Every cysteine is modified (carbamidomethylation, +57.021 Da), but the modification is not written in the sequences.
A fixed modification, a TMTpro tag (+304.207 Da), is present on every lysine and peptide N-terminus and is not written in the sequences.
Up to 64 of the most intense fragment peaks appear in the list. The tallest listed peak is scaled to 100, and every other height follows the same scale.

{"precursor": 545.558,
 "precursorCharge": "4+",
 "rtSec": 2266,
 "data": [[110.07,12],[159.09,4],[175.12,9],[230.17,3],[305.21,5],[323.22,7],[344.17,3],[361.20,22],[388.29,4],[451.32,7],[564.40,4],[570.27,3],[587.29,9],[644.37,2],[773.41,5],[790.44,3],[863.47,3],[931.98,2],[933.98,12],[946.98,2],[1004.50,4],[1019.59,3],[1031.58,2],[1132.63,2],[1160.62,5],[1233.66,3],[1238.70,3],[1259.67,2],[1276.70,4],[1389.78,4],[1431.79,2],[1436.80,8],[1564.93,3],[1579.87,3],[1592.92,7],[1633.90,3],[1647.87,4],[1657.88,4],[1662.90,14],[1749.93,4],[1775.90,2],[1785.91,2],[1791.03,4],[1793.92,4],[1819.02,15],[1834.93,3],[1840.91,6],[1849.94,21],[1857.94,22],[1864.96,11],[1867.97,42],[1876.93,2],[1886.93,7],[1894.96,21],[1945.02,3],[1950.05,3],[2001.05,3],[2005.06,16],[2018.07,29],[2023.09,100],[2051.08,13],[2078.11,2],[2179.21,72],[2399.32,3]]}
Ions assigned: y1 +R 175.12, y2 +W 361.20, y4 +PE 587.29, y5 +K 1019.59, y7 +QE 1276.70, y8 +L 1389.78, y10 +EE 1647.87, b4 790.44, b6 +LQ 1031.58, b7 +E 1160.62, b8 +K 1592.92, b10 +PE 1819.02, y2-NH3 344.17, y4-NH3 570.27, y7-NH3 1259.67, b3-NH3 644.37, b4-NH3 773.41, a7 1132.63, a8 1564.93, a10 1791.03, parent 2179.21, Imm-W 159.09, whole tag 305.21
Sequence: AREELQEKPEWR - 0.99
Modified residues: only the fixed ones
Cleavages seen: 8 of 11
From protein: Similar to 3110080A02Rik protein (Predicted) (Ttpal, A6JX39)
Species: Rattus norvegicus
Measured neutral mass: 2178.203 Da

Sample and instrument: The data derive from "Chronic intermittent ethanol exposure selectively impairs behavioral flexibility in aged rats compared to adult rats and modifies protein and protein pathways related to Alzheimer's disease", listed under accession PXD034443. Derived from Rattus norvegicus. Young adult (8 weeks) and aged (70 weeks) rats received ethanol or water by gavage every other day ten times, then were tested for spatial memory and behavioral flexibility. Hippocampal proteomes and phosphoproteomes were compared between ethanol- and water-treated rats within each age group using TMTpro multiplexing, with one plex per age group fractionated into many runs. Conditions of this sample: material: hippocampus; time: young adult (8 weeks old at start); tmt mix: ethanol gavage and water gavage rats; fraction: 20. Cleavage enzyme: trypsin. Which instrument? Q Exactive HF.